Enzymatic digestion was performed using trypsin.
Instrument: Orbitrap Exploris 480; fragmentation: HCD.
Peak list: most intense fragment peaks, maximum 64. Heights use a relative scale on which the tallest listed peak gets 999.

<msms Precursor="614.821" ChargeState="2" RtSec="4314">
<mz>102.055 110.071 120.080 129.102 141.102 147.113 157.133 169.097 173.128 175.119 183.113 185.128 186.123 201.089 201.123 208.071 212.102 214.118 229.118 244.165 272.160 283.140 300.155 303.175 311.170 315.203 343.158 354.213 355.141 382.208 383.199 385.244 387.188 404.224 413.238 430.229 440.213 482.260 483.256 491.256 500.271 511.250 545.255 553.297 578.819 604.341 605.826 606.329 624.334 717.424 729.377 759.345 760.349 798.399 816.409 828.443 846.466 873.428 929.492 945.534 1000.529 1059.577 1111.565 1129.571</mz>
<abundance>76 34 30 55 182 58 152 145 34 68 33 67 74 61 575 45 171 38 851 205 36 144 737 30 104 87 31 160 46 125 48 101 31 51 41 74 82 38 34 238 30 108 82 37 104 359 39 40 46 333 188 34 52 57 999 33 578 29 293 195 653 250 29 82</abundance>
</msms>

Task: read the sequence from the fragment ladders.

Given a precursor m/z of 614.821 and a charge of 2+, the neutral mass equals 1227.627 Da.

y ions read from the C-terminal end; the starting point is water plus a proton (19.018):
y1 147.113: +128.095 = K
y2 244.165: +97.052 = P
y3 315.203: +71.038 = A
y4 430.229: +115.026 = D
y5 545.255: +115.026 = D
y7 729.377: +184.122 = a gap that may be A + L/I (this step gives no order)
y8 816.409: +87.032 = S
y9 929.492: +113.083 = L/I
y10 1000.529: +71.037 = A
y11 1129.571: +129.042 = E
Interval from the last y ion to the full peptide (MH+): 99.06 = V

b ions, from the N-terminus, starting at a proton (1.007):
b2 229.118: +228.111 = a gap that may be D + L/I, or E + V, or M + P (this step gives no order)
b3 300.155: +71.037 = A
b4 413.238: +113.083 = L/I
b5 500.271: +87.033 = S

Result: VEALS[gap 184.122]DDAPK, incomplete where a mass is shown. Leu and Ile weigh the same, so both are written L.

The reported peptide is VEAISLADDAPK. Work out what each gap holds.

184.122: LA, 184.121 by calculation
Whole peptide: calculated 1227.635 Da, measured 1227.627.

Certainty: 0.99
What each peak is: 102.055 immonium E | 129.102 y1-H2O | 141.102 internal AP-CO | 147.113 y1 | 157.133 internal AI-CO | 169.097 internal AP | 185.128 internal AI | 201.089 internal EA | 201.123 a2 | 229.118 b2 | 244.165 y2 | 272.160 a3 | 300.155 b3 | 315.203 y3 | 385.244 a4 | 387.188 internal SLAD | 413.238 b4 | 430.229 y4 | 482.260 b5-H2O | 500.271 b5 | 545.255 y5 | 729.377 y7 | 798.399 y8-H2O | 816.409 y8 | 929.492 y9 | 1000.529 y10 | 1111.565 y11-H2O | 1129.571 y11